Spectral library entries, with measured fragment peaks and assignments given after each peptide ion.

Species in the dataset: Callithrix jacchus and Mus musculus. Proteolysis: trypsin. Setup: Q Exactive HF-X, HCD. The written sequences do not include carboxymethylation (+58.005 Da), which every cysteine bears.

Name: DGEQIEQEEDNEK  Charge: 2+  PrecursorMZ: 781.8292
116.082	5	?
122.082	8	?
129.102	12	y1-H2O+
130.086	4	y1-NH3+
147.113	15	y1+
158.093	7	?
159.099	7	?
173.056	16	b2+
175.119	47	?
187.071	7	?
197.128	5	?
214.156	5	?
214.425	6	?
214.445	7	?
225.123	4	?
230.077	5	?
240.098	11	?
242.148	4	?
258.109	13	?
258.147	5	y2-H2O+
261.155	6	?
265.118	11	?
274.104	4	a3+
276.156	4	y2+
284.088	13	b3-H2O+
284.172	10	?
288.203	100	?
288.239	6	?
302.097	28	b3+
302.182	13	?
304.199	21	?
315.130	4	GEQ internal
319.125	11	?
333.212	10	?
378.202	10	?
390.196	16	y3+
404.246	7	?
405.215	5	?
412.145	9	b4-H2O+
417.209	13	?
430.158	29	b4+
502.297	9	?
503.301	18	?
505.225	12	y4+
505.306	9	?
516.278	7	?
517.333	9	?
518.258	5	?
519.236	5	?
543.240	9	b5+
607.264	7	?
631.301	9	?
634.268	9	y5+
635.259	5	?
673.338	13	?
745.286	6	?
748.317	4	?
763.308	24	y6+
874.337	11	y7-NH3+
891.369	14	y7+
1002.396	9	y8-H2O+
1020.413	43	y8+
1133.485	25	y9+
1244.522	5	y10-NH3+
P(correct): 0.99

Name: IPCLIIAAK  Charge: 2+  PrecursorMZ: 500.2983
70.066	48	imm P
72.081	15	?
74.060	5	?
84.045	5	?
84.081	11	imm K-NH3
86.097	100	imm L/I
87.056	3	?
88.040	3	?
101.071	4	?
102.055	3	?
110.071	9	?
116.071	2	?
120.081	15	?
129.102	15	y1-H2O+
130.086	6	y1-NH3+
132.101	3	?
134.027	4	?
136.075	19	?
147.113	11	y1+
156.076	3	?
157.133	11	IA-CO internal
169.133	2	?
173.128	6	?
175.119	5	?
183.112	2	?
183.149	5	a2+
185.128	3	IA internal
187.144	4	?
193.097	10	?
197.128	2	?
199.180	5	LI-CO internal
200.139	6	y2-H2O+
201.123	3	y2-NH3+
211.144	3	b2+
215.139	4	?
218.149	4	y2+
226.118	4	?
227.175	4	LI internal
228.135	2	?
231.079	7	PC-CO internal
233.096	4	?
235.120	4	?
247.110	3	CL-CO internal
251.102	3	?
259.074	9	PC internal
261.090	4	?
261.155	2	?
275.105	3	CL internal
289.187	6	y3+
313.084	2	?
372.158	7	b3+
388.191	2	CLI internal
402.107	2	?
402.271	5	y4+
443.756	20	y8++
457.248	2	a4+
485.241	6	b4+
515.354	4	y5+
598.327	2	b5+
628.438	6	y6+
681.370	2	?
789.452	8	y7+
817.455	4	?
886.503	3	y8+
P(correct): 0.99

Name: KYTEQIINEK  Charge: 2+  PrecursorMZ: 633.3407
101.071	12	imm Q
101.108	8	a1+
102.055	12	imm E
110.071	13	?
122.081	10	?
129.102	100	y1-H2O+
130.086	11	y1-NH3+
136.076	11	imm Y
147.112	25	y1+
156.949	10	?
158.093	6	?
173.129	6	?
175.119	24	?
201.123	10	?
215.926	22	?
230.111	7	?
247.143	9	?
258.144	11	y2-H2O+
274.152	5	b2-H2O+
274.186	6	?
276.156	7	y2+
292.166	7	b2+
304.191	11	?
367.931	5	?
390.198	12	y3+
503.280	12	y4+
518.275	7	?
518.653	7	?
520.265	8	?
615.311	5	?
616.369	6	y5+
744.420	6	y6+
763.403	5	b6+
842.082	5	?
974.504	21	y8+
1079.543	6	?
1137.557	12	y9+
P(correct): 0.99